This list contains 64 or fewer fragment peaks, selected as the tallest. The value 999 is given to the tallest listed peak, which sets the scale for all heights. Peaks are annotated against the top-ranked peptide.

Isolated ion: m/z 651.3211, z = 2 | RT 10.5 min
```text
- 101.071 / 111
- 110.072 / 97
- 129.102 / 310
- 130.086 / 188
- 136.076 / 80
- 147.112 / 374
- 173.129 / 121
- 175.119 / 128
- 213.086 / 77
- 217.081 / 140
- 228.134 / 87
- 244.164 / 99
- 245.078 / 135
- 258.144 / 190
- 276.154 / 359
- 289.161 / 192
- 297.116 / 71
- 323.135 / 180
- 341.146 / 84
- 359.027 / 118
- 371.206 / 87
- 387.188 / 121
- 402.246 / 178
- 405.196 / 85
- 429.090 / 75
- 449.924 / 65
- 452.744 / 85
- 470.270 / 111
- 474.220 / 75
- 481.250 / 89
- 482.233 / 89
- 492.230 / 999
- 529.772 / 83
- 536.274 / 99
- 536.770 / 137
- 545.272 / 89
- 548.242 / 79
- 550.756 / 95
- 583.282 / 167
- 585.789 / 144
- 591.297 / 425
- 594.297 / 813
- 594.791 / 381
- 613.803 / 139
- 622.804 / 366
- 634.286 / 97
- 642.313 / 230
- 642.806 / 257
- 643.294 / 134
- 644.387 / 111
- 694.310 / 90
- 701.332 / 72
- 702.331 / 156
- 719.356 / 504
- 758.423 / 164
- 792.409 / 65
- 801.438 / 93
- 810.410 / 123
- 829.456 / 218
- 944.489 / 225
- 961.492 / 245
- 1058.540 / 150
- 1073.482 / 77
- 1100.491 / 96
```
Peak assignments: imm Q (101.071) | y1-H2O (129.102) | y1-NH3 (130.086) | y1 (147.112) | b2 (213.086) | internal SE (217.081) | internal QV (228.134) | y2-H2O (258.144) | y2 (276.154) | b3-H2O (323.135) | b3 (341.146) | internal QK(gg) (371.206) | y3-H2O (387.188) | y3 (405.196) | internal K(gg)QV (470.270) | y4-H2O (474.220) | y7++ (481.250) | y4 (492.230) | y8-H2O++ (536.274) | y8-NH3++ (536.770) | y8++ (545.272) | b4 (583.282) | y5 (591.297) | precursor-H2O++ (642.313) | precursor-NH3++ (642.806) | b5-NH3 (694.310) | y6-NH3 (702.331) | y6 (719.356) | b6 (810.410) | y7 (961.492)
Potential peptides:
* (pyro)-QTQK(gg)QVSEEK, probability 0.99
Modifications: cyclisation to pyroglutamate on the N-terminus and a diglycine remnant of ubiquitin on K4; Calculated mass: 1300.6259 Da; Precursor mass error: +1.3 ppm; Explained intensity: 55%; Bonds covered: 8 of 9; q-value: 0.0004

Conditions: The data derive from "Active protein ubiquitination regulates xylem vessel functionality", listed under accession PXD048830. The specimen is from Arabidopsis thaliana. Arabidopsis seedlings carrying inducible VND7-VP16-GR, vector control, and seiv6 or seiv9 suppressor mutants were treated with dexamethasone or DMSO for 6 h. Ubiquitinated peptides were enriched and profiled to see how VND7 induction changes ubiquitination and how seiv mutations disturb it. Urea lysis, filter-aided trypsin digestion, K-ε-GG immunoaffinity enrichment of ubiquitinated peptides, label-free; EASY-nLC 1200 C18 115 min gradient, Q Exactive Plus, data-dependent TOP15. Sample conditions: material: seedling; treatment: dexamethasone (DEX); dose: 10 uM; time: 6 h; medium: Murashige and Skoog medium; extract: ubiquitin remnant (K-ε-GG) peptide immunoprecipitation. Proteins were proteolysed with trypsin. Acquisition details: instrument Q Exactive Plus, fragmentation HCD.